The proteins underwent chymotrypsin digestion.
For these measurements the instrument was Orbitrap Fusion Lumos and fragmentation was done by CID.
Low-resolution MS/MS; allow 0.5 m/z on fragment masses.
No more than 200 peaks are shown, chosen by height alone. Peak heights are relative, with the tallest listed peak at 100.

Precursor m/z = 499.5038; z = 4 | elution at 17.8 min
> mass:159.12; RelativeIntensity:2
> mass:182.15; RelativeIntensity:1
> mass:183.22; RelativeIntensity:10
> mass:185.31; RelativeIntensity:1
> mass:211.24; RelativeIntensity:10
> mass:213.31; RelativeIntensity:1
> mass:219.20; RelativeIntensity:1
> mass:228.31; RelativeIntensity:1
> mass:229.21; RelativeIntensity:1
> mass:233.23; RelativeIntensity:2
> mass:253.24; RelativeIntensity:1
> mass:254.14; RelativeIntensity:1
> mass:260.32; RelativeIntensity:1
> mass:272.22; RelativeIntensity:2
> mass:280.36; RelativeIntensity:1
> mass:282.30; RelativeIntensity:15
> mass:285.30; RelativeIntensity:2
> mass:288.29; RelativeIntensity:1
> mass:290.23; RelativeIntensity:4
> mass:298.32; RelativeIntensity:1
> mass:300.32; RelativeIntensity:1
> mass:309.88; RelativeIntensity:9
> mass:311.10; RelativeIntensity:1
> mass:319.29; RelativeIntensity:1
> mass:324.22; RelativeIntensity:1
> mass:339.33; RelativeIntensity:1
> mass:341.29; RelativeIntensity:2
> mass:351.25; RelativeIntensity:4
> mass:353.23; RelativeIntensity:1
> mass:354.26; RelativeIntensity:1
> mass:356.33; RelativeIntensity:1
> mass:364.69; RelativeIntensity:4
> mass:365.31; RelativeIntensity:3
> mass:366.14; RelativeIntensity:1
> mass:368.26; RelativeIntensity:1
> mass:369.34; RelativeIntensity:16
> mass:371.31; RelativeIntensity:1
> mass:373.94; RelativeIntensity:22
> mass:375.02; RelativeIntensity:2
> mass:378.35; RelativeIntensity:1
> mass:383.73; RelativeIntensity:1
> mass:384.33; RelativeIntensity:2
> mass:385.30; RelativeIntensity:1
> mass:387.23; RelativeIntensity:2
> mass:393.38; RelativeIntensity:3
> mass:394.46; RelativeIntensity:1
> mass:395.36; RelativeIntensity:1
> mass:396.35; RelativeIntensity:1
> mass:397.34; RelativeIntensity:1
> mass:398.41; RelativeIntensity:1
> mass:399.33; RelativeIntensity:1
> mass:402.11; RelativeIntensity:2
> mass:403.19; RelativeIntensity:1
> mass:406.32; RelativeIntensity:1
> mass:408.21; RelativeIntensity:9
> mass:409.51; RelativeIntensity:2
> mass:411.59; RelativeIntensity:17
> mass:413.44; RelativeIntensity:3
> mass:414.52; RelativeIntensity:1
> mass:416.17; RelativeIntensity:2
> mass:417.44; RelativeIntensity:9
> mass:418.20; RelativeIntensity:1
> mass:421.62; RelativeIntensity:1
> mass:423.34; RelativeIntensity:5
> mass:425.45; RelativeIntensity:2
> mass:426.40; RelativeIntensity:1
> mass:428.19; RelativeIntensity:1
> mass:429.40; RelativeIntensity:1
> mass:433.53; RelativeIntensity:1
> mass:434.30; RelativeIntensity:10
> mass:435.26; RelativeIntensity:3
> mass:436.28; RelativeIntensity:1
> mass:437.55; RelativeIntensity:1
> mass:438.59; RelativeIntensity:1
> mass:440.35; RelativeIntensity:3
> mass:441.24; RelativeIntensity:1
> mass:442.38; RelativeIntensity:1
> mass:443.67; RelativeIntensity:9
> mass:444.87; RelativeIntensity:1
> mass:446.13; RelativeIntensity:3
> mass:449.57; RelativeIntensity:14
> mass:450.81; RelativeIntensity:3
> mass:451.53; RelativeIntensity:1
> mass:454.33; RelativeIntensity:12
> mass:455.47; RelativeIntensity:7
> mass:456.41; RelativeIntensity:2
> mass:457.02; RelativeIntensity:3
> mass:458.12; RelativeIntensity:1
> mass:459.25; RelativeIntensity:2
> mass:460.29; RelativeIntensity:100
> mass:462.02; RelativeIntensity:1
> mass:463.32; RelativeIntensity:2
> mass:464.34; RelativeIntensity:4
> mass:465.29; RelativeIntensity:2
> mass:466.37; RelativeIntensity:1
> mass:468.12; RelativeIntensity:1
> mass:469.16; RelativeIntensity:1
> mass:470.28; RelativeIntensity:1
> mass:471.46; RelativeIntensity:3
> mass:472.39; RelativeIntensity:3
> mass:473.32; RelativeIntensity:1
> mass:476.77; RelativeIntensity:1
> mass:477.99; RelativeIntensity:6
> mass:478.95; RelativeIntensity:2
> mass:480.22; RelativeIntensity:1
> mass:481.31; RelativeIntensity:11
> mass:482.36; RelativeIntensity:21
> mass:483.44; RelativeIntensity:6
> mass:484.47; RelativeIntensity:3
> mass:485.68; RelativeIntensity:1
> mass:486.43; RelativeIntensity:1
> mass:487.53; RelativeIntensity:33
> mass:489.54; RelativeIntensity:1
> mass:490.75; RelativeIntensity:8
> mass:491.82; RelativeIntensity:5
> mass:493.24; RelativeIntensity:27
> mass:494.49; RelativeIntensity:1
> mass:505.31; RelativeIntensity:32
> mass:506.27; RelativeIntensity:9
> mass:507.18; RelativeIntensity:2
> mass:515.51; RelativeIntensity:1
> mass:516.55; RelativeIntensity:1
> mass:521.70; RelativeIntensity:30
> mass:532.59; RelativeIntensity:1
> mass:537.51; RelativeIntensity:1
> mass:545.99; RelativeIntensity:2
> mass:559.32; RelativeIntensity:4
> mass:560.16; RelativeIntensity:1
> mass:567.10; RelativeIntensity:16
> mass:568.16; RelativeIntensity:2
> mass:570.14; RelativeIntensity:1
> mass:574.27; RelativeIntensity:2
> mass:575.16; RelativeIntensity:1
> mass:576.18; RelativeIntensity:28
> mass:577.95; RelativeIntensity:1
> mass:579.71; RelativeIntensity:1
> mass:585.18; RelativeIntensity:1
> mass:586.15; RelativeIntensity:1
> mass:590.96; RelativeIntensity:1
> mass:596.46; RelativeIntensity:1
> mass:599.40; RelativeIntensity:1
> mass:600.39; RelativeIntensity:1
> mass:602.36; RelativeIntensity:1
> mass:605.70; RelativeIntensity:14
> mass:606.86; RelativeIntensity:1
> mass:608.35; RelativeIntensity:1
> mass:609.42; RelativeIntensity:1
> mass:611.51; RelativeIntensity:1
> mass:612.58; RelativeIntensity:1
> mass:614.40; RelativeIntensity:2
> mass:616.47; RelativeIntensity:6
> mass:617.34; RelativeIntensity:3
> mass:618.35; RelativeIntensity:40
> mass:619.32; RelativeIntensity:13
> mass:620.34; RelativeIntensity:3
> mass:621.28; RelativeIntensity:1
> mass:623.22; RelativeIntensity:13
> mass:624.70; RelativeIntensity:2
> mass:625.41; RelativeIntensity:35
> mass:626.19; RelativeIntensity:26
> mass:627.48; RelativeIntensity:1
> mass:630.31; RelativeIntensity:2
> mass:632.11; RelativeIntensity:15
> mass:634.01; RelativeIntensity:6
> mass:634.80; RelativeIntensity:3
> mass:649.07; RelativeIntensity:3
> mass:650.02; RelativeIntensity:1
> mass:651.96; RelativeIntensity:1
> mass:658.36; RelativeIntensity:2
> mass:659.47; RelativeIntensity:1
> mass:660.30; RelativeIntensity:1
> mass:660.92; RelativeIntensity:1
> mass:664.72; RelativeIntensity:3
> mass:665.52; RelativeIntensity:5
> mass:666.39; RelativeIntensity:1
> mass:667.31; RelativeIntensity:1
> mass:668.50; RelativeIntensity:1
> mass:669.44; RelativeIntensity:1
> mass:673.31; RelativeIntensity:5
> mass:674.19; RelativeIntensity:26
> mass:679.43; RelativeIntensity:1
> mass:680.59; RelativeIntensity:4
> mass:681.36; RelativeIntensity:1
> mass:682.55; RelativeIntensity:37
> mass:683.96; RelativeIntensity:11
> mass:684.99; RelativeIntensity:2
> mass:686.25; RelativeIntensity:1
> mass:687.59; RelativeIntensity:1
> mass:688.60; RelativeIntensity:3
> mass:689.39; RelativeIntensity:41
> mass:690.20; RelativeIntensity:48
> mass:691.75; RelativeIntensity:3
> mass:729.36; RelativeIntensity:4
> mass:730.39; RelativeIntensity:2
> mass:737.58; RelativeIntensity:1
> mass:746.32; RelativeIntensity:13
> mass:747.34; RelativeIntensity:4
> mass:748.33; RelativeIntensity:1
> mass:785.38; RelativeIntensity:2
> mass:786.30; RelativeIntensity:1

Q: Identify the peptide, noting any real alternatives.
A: KIRHNIEDGSVQLADHY (confidence 99%)

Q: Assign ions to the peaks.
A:
460.29,b12^3
689.39,b12^2
618.35,y5
625.41,b11^2
505.31,y4
576.18,b10^2
674.19,y12^2
373.94,y6^2
605.70,b16^3
746.32,y6
619.32,y5+i
623.22,y16^3
434.30,y3
309.88,y5^2
417.44,b11^3
506.27,y4+i
747.34,y6+i
435.26,y3+i

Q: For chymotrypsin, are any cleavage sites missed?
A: The chain stayed uncut after L13, which makes 1.

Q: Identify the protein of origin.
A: Green fluorescent protein (GFP, P42212, Aequorea victoria), residues 166 to 182.

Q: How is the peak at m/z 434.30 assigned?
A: Peak at m/z 434.30, assigned y3: the last 3 residues (DHY), charge 1+.